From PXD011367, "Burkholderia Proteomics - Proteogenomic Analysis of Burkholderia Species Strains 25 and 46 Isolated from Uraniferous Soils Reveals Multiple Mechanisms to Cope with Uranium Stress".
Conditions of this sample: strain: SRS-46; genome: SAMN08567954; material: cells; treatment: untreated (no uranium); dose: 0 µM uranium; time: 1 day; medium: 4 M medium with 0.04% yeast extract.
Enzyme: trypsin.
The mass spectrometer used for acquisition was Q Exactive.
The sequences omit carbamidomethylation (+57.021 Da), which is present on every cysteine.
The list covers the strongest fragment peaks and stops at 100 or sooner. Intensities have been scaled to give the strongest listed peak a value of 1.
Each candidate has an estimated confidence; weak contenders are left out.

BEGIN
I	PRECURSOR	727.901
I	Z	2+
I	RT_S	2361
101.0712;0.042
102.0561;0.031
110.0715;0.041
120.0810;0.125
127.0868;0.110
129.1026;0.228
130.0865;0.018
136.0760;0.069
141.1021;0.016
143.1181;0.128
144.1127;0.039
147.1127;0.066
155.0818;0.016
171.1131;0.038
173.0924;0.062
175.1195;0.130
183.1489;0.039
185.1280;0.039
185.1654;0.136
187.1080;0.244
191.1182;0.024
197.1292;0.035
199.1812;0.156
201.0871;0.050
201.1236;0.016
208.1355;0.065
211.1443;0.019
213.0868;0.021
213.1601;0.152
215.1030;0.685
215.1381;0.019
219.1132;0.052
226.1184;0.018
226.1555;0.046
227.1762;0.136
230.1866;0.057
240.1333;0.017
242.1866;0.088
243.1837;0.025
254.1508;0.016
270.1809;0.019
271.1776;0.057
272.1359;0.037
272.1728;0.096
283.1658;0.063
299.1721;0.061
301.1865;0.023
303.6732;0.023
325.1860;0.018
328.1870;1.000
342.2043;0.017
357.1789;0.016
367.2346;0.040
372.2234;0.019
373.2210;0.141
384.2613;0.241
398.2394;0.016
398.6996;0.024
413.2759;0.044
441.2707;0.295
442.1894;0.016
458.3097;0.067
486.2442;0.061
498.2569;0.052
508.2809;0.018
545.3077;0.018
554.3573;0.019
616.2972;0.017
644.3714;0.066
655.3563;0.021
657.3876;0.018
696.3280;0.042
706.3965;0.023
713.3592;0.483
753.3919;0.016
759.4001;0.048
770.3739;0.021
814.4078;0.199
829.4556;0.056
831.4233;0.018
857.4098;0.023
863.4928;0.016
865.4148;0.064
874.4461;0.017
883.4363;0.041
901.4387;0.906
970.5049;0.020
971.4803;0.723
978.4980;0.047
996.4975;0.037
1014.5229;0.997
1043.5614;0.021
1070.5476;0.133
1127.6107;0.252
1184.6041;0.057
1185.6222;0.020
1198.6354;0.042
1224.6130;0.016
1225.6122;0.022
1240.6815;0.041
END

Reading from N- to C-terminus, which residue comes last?
Arginine, symbol R.

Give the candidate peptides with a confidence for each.
DVLIISTPQDTPR - 99%

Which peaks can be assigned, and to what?
328.1870 -> b3 | 1014.5229 -> y9 | 901.4387 -> y8 | 215.1030 -> b2 | 713.3592 -> y6 | 441.2707 -> b4 | 1127.6107 -> y10 | 187.1080 -> a2 | 814.4078 -> y7 | 199.1812 -> int. LI-CO | 213.1601 -> int. VL | 373.2210 -> y3 | 227.1762 -> int. LI | 185.1654 -> int. VL-CO | 175.1195 -> y1 | 272.1728 -> y2 | 413.2759 -> a4 | 101.0712 -> imm(Q) | 696.3280 -> y6-NH3 | 883.4363 -> y8-H2O | 1240.6815 -> y11 | 398.6996 -> y7-H2O++ | 554.3573 -> b5 | 226.1184 -> int. PQ | 201.1236 -> int. IS | 357.1789 -> y6++